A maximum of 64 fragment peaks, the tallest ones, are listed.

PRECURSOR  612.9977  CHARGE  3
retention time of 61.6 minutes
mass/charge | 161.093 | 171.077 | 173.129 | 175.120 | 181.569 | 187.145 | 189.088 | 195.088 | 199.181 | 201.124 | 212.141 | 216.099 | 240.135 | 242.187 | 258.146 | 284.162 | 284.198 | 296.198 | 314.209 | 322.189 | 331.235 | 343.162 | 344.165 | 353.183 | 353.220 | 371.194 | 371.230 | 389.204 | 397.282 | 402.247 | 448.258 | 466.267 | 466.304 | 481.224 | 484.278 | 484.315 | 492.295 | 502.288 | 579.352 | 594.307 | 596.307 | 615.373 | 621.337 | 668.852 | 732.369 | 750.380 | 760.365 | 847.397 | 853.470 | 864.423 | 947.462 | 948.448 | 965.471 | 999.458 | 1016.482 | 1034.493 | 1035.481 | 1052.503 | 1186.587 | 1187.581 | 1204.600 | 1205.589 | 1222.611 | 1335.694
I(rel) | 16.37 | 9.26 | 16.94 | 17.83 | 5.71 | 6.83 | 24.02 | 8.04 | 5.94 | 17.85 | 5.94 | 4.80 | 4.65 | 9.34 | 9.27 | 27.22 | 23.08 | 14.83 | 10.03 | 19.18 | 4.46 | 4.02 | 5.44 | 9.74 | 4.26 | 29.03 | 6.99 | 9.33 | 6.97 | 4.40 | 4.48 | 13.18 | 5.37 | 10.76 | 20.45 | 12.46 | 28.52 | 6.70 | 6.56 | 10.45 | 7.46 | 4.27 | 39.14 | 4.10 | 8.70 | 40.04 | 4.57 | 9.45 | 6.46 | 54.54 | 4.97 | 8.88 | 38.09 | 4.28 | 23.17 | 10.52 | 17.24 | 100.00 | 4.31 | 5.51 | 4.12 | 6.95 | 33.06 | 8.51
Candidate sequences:
1. STISIIK[Acetyl]STNEEK[Acetyl]FR - 90%
Modified residues: acetylation on K7 and acetylation on K13; Monoisotopic mass: 1835.9629 Da; Share of listed intensity explained: 80%; Cleavages seen: 12 of 14; Measured neutral mass: 1835.971 Da
Fragment matches: 175.120 y(1) | 322.189 y(2) | 492.295 y(3) | 621.337 y(4) | 750.380 y(5) | 864.423 y(6) | 965.471 y(7) | 1052.503 y(8) | 1222.611 y(9) | 1335.694 y(10) | 189.088 b(2) | 389.204 b(4) | 502.288 b(5) | 615.373 b(6) | 732.369 y(5)-H2O | 847.397 y(6)-NH3 | 947.462 y(7)-H2O | 948.448 y(7)-NH3 | 1034.493 y(8)-H2O | 1035.481 y(8)-NH3 | 1204.600 y(9)-H2O | 1205.589 y(9)-NH3 | 171.077 b(2)-H2O | 284.162 b(3)-H2O | 371.194 b(4)-H2O | 484.278 b(5)-H2O | 161.093 a(2) | 173.129 int. IS-CO | 201.124 int. IS | 216.099 int. TN | 240.135 int. K[Acetyl]S-H2O | 258.146 int. K[Acetyl]S | 284.198 int. IK[Acetyl] | 296.198 int. ISI-H2O | 314.209 int. ISI | 353.220 int. IK[Acetyl]S-H2O | 371.230 int. IK[Acetyl]S | 397.282 int. IIK[Acetyl] | 484.315 int. SIIK[Acetyl]

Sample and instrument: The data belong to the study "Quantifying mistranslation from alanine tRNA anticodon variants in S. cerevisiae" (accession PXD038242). The sample under study is from Saccharomyces cerevisiae. Bead-beating lysis, reduction/alkylation, LysC digestion (or Sulfo-NHS acetylation plus trypsin for Lys variants), C18 stage-tip desalting; C18 nanoLC 95-min gradient, Orbitrap Eclipse data-dependent HCD MS/MS. Experimental condition: material: cells; medium: medium lacking leucine and uracil. The protease used was trypsin. Fragmentation by HCD; spectra measured on Orbitrap Eclipse.